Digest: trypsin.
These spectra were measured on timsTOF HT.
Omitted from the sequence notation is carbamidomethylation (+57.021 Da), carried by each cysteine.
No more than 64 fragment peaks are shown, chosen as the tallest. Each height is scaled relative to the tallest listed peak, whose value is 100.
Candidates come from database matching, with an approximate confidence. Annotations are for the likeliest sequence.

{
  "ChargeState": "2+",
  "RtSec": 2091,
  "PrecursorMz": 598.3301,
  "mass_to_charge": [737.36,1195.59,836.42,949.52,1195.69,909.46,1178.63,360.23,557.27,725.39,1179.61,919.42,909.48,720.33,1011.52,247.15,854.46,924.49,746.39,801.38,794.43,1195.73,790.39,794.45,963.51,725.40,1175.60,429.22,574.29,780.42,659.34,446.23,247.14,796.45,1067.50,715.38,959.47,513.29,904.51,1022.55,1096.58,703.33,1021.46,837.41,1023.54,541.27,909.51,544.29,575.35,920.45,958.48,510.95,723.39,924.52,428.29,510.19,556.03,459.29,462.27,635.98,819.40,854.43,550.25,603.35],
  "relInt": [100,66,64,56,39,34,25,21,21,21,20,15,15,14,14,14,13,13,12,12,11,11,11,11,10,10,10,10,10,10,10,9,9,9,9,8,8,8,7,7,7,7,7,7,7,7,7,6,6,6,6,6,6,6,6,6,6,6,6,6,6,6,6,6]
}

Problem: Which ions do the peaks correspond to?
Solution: y4 at 446.23; y5 +Q at 574.29; y6 +Y at 737.36; y7 +V at 836.42; y8 +L at 949.52; y9 +F at 1096.58; b2 +VF at 247.14; b3 +L at 360.23; b4 +V at 459.29; y4-NH3 at 429.22; y5-NH3 at 557.27; y6-NH3 at 720.33; y7-NH3 at 819.40

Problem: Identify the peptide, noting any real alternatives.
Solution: VFLVYQQNGK (99%)

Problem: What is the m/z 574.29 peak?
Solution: For m/z 574.29, the assignment is y5: the last 5 residues (QQNGK), charge 1+.

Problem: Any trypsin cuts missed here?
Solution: Count: 0.